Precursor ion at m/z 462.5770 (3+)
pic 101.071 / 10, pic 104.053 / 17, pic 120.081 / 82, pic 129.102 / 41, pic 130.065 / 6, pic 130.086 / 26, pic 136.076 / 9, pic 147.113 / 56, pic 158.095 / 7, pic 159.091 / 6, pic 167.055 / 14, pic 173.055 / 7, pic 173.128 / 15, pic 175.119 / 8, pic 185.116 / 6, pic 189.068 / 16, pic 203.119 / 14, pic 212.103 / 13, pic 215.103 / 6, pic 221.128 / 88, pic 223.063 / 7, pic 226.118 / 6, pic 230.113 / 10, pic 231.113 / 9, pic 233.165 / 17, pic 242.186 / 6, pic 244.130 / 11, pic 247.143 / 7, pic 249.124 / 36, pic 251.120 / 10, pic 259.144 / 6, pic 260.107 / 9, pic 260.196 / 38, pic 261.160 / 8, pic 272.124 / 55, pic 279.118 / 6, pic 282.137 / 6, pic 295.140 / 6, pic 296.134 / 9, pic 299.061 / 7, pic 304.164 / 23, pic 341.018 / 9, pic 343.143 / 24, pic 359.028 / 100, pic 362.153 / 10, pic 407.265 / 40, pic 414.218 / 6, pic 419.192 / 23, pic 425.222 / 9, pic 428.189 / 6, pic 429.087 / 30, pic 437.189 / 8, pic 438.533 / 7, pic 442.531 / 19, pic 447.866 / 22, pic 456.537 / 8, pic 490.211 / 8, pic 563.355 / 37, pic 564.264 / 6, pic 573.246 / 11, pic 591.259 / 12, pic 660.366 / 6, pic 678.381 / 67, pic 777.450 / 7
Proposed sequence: TFMGATVDGVFLK [very strong, 99%]
Calculated mass: 1384.7061 Da; Precursor mass error: +2.2 ppm; Backbone bonds with an ion: 8 of 12; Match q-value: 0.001; Order not shown by the fragments: T1-F2, M3-G4, A5-T6, G9-V10
Labelled peaks:
147.11: y_1 +K
260.20: y_2 +L
407.27: y_3 +F
563.36: y_5 +GV
678.38: y_6 +D
777.45: y_7 +V
249.12: b_2 +TF
437.19: b_4 +MG
129.10: y_1-H2O
130.09: y_1-NH3
242.19: y_2-H2O
660.37: y_6-H2O
231.11: b_2-H2O
362.15: b_3-H2O
490.21: b_5-H2O
591.26: b_6-H2O
221.13: a_2
173.06: internal DG
189.07: internal MG
212.10: internal GAT-H2O
215.10: internal VD
230.11: internal GAT
233.17: internal FL-CO
247.14: internal VF
251.12: internal FM-CO
260.11: internal MGA
261.16: internal FL
272.12: internal VDG
279.12: internal FM
304.16: internal GVF
419.19: internal DGVF
104.05: imm. M
120.08: imm. F

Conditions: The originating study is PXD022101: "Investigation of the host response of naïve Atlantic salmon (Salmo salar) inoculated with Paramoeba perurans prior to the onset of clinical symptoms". The sample was sourced from Salmo salar. Serum diluted in Tris/SDS buffer, reduced with DTT, FASP clean-up, iodoacetamide alkylation, trypsin digestion, C18 StageTip desalting; 60 min C18 nanoLC gradient, Q Exactive data-dependent top-12 HCD, label-free. Experimental condition: material: blood serum. The peptides come from proteins digested with trypsin. Run on Q Exactive, fragmented with HCD.